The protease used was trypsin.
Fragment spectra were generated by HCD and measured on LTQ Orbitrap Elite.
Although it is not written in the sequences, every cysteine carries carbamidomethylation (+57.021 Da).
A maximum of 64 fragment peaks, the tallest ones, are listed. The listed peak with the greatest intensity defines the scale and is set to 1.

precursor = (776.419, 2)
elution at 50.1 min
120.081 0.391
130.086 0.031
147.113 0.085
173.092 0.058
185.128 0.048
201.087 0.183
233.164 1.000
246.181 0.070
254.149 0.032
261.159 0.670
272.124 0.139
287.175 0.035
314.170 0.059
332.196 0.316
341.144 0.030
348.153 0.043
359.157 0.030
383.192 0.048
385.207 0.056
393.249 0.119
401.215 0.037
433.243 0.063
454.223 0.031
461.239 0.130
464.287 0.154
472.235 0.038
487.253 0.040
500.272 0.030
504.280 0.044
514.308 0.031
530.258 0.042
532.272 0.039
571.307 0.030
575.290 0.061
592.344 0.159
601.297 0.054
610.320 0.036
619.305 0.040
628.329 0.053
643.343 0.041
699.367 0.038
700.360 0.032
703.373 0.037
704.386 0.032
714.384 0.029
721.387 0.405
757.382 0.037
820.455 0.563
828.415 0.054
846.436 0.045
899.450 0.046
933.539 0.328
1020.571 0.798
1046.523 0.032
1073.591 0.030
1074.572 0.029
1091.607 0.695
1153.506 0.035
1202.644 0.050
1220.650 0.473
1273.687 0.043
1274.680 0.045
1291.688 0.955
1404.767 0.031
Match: FLAEASLVEQAFVK
Probability correct: 99%
Calculated monoisotopic mass: 1550.8344 Da | Explained intensity: 89% | Measured neutral mass: 1550.823 Da | Order not shown by the fragments: none
Peak assignments: imm F 120.081, y1-NH3 130.086, y1 147.113, int(AE-CO) 173.092, int(LA) 185.128, int(AE) 201.087, a2 233.164, y2 246.181, b2 261.159, int(AEA) 272.124, int(LAE) 314.170, b3 332.196, int(AEAS) 359.157, int(LAEA) 385.207, y3 393.249, a4 433.243, b4 461.239, y4 464.287, a5 504.280, b5 532.272, y5 592.344, b6-H2O 601.297, b6 619.305, y6-H2O 703.373, b7-H2O 714.384, y6 721.387, y7 820.455, y8 933.539, y9 1020.571, y10-H2O 1073.591, y10-NH3 1074.572, y10 1091.607, y11-H2O 1202.644, y11 1220.650, y12-H2O 1273.687, y12-H2O 13C 1274.680, y12 1291.688, y13 1404.767